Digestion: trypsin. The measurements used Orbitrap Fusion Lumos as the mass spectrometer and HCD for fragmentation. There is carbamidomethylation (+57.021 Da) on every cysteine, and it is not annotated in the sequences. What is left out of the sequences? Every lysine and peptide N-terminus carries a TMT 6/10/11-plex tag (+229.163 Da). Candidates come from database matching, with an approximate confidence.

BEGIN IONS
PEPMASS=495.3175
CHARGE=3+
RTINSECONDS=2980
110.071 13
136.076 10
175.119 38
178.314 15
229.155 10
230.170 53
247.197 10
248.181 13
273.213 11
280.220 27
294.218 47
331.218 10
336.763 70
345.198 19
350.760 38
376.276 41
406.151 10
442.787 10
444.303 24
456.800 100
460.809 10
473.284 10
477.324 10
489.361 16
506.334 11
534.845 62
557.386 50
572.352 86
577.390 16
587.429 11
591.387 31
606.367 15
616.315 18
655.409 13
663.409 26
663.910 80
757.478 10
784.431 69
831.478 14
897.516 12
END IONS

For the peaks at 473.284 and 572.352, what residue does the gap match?
The residue mass of valine (V) is 99.068, which matches the gap of 99.068.

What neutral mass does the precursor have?
1482.931 Da [(m/z − 1.00728) × 3].

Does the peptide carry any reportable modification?
No modifications to list.

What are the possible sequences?
1) KIPDVGLQR (0.99)

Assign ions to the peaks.
* 456.80 = b4 2+
* 572.35 = y5
* 784.43 = y7
* 534.85 = b6 2+
* 230.17 = cleaved tag
* 294.22 = b1 2+
* 350.76 = b2 2+
* 175.12 = y1
* 591.39 = b7 2+
* 897.52 = y8
* 506.33 = b5 2+
* 587.43 = b1
* 473.28 = y4

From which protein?
Uncharacterized protein T2E22.5 (T2E22.5, Q9C7B4), residues 445 to 453 (other genes whose proteins hold it: 4).